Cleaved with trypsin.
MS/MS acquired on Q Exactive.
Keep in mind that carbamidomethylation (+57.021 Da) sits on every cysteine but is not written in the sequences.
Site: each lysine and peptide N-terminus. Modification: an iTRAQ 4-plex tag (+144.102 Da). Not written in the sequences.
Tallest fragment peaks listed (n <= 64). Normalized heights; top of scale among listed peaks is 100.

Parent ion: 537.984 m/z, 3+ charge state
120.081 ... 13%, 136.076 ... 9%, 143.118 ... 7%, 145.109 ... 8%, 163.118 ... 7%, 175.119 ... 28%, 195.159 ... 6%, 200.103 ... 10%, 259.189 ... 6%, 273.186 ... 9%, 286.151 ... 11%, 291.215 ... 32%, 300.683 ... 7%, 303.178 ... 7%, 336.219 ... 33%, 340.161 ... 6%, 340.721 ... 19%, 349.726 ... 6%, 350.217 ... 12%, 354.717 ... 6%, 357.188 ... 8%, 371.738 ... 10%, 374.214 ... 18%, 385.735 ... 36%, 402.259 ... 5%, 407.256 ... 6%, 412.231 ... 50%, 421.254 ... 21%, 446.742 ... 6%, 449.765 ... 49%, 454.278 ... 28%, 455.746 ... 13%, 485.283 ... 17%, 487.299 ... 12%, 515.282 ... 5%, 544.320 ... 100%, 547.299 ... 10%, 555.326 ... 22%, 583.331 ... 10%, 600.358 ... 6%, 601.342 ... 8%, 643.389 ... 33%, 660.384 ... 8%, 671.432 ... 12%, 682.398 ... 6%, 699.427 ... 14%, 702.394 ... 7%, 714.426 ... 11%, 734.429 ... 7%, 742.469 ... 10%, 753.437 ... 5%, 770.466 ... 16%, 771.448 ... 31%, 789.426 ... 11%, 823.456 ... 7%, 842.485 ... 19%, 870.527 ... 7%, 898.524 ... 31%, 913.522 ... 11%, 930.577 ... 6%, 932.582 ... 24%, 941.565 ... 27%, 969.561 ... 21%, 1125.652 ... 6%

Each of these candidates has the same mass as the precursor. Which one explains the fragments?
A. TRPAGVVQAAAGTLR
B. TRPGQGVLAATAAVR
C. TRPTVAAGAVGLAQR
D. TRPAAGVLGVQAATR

(C)
b and y ions with a match: 2 for A, 2 for B, 23 for C and 3 for D.

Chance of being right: 99%
Fragment ions: y5 at 544.320; b8(2+) at 449.765; b6(2+) at 385.735; y6 at 643.389; b8 at 898.524; y8 at 771.448; int. RPTV at 454.278; y1 at 175.119; a9 at 941.565; b9 at 969.561; b7(2+) at 421.254; y9 at 842.485; y3 at 374.214; b9(2+) at 485.283; b6 at 770.466; b5 at 699.427; a5 at 671.432; b5(2+) at 350.217; y4 at 487.299; y7 at 714.426; y2-NH3 at 286.151; y10 at 913.522; b4-NH3 at 583.331; a6 at 742.469; int. AQ at 200.103; y3-NH3 at 357.188; cleaved tag at 145.109; b4(2+) at 300.683; y2 at 303.178; a8 at 870.527; b5-NH3 at 682.398; b4 at 600.358; b11 at 1125.652; b6-NH3 at 753.437; b2 at 402.259